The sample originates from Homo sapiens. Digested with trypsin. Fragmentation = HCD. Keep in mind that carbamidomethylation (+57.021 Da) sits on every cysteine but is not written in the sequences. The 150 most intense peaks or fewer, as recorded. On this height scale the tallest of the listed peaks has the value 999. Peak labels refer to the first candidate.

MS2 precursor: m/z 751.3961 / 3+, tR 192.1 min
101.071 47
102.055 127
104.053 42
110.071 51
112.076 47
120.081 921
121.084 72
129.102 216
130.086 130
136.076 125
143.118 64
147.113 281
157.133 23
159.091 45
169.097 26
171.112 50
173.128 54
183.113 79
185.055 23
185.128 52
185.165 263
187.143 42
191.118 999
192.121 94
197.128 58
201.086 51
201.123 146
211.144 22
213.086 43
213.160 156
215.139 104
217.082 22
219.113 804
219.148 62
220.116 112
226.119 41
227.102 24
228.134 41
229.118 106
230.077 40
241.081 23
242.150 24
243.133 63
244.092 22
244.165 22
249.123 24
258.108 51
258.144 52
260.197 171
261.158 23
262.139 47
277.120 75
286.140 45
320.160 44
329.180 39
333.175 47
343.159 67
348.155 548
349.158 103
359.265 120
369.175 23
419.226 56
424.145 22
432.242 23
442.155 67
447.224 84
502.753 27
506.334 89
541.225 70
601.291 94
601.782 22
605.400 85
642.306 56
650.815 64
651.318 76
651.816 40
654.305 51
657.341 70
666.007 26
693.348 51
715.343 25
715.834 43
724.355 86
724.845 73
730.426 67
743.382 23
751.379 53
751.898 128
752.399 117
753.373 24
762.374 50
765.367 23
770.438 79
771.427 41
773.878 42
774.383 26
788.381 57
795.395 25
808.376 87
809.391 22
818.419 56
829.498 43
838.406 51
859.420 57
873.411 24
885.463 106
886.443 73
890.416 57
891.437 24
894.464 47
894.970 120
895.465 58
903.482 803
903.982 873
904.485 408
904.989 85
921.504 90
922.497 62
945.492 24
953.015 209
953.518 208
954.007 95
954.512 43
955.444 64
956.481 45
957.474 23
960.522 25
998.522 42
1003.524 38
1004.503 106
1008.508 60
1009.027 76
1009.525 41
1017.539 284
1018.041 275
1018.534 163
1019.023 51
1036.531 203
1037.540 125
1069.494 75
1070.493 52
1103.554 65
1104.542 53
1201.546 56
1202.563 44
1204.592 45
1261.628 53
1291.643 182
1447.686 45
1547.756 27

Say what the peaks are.
147.113,y1 +K
260.197,y2 +L
359.265,y3 +V
506.334,y4 +F
605.400,y5 +V
921.504,y8 +SND
1036.531,y9 +N(+0.98)
903.482,y16++
953.015,y17++ +V
1017.539,y18++ +E
219.113,b2 +AF
348.155,b3 +E
447.224,b4 +V
1103.554,b10
129.102,y1-H2O
130.086,y1-NH3
894.970,y16-NH3++
1009.027,y18-NH3++
657.341,b12-H2O++
191.118,a2
320.160,a3
419.226,a4
169.097,int(PA)
185.165,int(VL-CO)
197.128,int(VP)
201.123,int(EV-CO)
213.160,int(VL)
229.118,int(EV)
230.077,int(ND)
249.123,int(FE-CO)
261.158,int(FL)
277.120,int(FE)
102.055,imm. E
120.081,imm. F
121.084,imm. F isotope
192.121,a2 isotope
220.116,b2 isotope
349.158,b3 isotope
895.465,y16-NH3++ isotope
903.982,y16++ isotope
904.485,y16++ 2nd isotope
904.989,y16++ 3rd isotope
953.518,y17++ isotope
1009.525,y18-NH3++ isotope
1018.041,y18++ isotope
1018.534,y18++ 2nd isotope
1037.540,y9 isotope

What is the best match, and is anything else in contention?
AFEVPARANFLN(+0.98)SNDVFVLK
Estimated confidence: 95%
Lower-ranked matches: none

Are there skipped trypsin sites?
1 missed: after R7.

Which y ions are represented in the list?
y1, y2, y3, y4, y5, y8, y9, y16, y17 and y18.

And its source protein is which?
Villin-1 (VIL1, P09327), residues 530 to 549.